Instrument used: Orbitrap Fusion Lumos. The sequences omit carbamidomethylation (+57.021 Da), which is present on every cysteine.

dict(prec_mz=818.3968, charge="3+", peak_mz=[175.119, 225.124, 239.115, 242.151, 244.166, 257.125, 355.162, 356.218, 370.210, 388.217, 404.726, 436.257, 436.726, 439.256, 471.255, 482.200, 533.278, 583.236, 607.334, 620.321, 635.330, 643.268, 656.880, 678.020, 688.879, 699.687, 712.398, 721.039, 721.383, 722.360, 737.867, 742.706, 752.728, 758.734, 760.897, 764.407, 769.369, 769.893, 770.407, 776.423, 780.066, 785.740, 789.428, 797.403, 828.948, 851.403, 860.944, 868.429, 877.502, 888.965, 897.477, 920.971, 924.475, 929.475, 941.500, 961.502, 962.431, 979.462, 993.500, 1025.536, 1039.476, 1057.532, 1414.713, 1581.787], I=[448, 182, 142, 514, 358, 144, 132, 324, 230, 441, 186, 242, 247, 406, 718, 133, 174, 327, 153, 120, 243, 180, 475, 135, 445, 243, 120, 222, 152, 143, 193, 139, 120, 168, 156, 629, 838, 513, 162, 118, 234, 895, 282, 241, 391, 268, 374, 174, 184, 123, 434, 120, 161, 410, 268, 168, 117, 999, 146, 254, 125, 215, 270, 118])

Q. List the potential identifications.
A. LQQQHSEQPPLQPS[Phospho]PVM[Oxidation]TRR
Confidence: 0.98
Could also be: none found

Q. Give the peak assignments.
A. y1 175.119, b2-NH3 225.124, b2 242.151, QQ internal 257.125, EQP internal 355.162, y6-CH4SO++ 356.218, b3 370.210, y6++ 388.217, QPPL internal 436.257, y8-H3PO4++ 471.255, QHSE internal 482.200, a5 607.334, b5 635.330, y12-H3PO4++ 688.879, b6 722.360, y12++ 737.867, parent-H3PO4+++ 785.740, b7 851.403, y15-H3PO4++ 860.944, b16-H3PO4++ 888.965, y16-H3PO4++ 929.475, y8-H3PO4 941.500, b8-NH3 962.431, b8 979.462, y17-H3PO4++ 993.500, y8 1039.476, y18-H3PO4++ 1057.532, b12 1414.713

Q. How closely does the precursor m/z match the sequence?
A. +0.1 ppm, based on a calculated m/z of 818.3967.